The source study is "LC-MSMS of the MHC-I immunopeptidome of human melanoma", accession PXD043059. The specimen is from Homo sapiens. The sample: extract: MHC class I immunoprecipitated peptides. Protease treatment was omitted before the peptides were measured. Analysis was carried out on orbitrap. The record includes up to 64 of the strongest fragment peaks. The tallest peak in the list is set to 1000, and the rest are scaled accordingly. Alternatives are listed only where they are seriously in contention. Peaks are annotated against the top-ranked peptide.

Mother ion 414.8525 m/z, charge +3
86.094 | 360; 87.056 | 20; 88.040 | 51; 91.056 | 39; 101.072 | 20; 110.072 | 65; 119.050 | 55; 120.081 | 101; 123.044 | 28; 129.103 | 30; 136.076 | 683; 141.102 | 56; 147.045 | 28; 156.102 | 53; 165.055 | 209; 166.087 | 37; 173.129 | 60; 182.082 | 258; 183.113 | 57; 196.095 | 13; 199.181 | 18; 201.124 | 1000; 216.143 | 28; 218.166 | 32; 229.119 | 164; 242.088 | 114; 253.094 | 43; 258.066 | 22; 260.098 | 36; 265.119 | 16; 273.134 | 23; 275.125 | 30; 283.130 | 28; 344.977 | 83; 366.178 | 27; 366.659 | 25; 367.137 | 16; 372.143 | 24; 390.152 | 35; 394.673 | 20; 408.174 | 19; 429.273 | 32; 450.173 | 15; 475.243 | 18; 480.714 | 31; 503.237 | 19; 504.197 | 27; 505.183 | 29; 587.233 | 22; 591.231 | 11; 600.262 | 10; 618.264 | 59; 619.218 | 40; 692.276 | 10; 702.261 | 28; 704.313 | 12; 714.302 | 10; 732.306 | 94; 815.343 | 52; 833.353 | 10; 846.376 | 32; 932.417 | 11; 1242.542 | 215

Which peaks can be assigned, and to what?
* 201.12 = a2
* 136.08 = immonium Y
* 182.08 = y1
* 1242.54 = prec
* 229.12 = b2
* 110.07 = immonium H
* 88.04 = a1
* 253.09 = int DH
* 390.15 = int DHH
* 846.38 = b7
* 480.71 = b8²⁺
* 275.13 = int HH
* 505.18 = int DHHD
* 283.13 = y2
* 366.18 = b6²⁺
* 504.20 = int HHDN
* 87.06 = immonium N
* 503.24 = int IDHH
* 265.12 = y2-H2O
* 367.14 = int HDN

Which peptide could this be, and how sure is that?
DIIDHHDNTY
P(correct): 99%
Also possible: n/a

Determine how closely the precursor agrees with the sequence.
The m/z calculates to 414.8510, so the error is +3.5 ppm.